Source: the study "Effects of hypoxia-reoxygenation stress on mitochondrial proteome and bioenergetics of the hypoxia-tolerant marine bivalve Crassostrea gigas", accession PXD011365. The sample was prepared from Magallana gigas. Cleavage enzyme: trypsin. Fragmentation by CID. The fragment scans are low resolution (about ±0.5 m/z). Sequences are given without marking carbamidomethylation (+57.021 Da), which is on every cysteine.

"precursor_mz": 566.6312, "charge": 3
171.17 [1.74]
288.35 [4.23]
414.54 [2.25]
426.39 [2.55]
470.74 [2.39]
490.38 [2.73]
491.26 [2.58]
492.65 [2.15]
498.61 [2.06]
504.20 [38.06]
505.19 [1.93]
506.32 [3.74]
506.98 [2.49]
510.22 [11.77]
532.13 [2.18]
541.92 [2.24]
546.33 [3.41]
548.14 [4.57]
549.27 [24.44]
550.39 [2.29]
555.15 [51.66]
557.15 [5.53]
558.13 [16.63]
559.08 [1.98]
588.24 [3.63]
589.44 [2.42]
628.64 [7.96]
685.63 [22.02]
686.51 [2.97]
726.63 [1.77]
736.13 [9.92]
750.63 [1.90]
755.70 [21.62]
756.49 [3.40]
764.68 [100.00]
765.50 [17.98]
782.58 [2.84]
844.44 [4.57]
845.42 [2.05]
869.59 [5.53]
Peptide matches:
- GLGTNEDAITHVITTR: firm
Modifications: none | Molecular formula: C71H120N22O26 | Explained intensity: 67% | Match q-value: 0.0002
Fragment matches: y4 (490.38) | y8²⁺ (470.74) | y9²⁺ (506.32) | y11²⁺ (628.64) | y12²⁺ (685.63) | y13²⁺ (736.13) | y14²⁺ (764.68) | y14³⁺ (510.22) | b2 (171.17) | y14-H2O³⁺ (504.20) | b11²⁺ or b6-NH3 (555.15) | y14-H2O²⁺ or y14-NH3²⁺ (755.70)